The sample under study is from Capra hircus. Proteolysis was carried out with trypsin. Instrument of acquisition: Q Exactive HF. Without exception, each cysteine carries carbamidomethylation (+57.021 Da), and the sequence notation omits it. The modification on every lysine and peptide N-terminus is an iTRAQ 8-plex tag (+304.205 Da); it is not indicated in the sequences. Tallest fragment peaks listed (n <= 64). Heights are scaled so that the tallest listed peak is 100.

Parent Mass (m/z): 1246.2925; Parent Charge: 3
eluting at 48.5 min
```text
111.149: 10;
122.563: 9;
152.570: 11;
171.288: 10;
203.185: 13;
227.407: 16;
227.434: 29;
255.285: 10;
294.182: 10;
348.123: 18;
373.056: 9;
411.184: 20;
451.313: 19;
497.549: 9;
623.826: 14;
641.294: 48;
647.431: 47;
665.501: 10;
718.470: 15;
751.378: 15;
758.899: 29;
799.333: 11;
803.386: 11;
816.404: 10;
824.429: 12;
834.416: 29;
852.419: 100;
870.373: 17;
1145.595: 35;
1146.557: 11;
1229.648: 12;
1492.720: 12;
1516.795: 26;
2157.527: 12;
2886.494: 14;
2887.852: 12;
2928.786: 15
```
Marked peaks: y(1) +K (451.313) | y(3) +PV (647.431) | y(4) +A (718.470) | y(11) (1516.795) | y(11)++ (758.899) | b(4) (751.378) | b(5) +T (852.419) | b(8) +PPV (1145.595) | b(11) +TMD (1492.720) | b(5)-H2O (834.416) | a(5) (824.429) | int PPV (294.182) | int TMD (348.123) | int PPTD (411.184) | int PPVTMD (641.294)
Peptide candidates: {"ETESTPPVTMDLASAEGTVPPTDQEMAPVK": 0.90}
PTMs: only the fixed ones
Chemical formula: C146[13C]14H262N38[15N]2O57S2
Calculated monoisotopic mass: 3735.8684 Da
Error: -3.4 ppm
Share of listed intensity explained: 61%
Cleavages seen: 8 of 29
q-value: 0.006
Precursor neutral mass: 3735.856 Da
Residues whose order the peaks leave open: E1-S4, P6-V8, T9-D11, L12-V19, P20-M26, P28-V29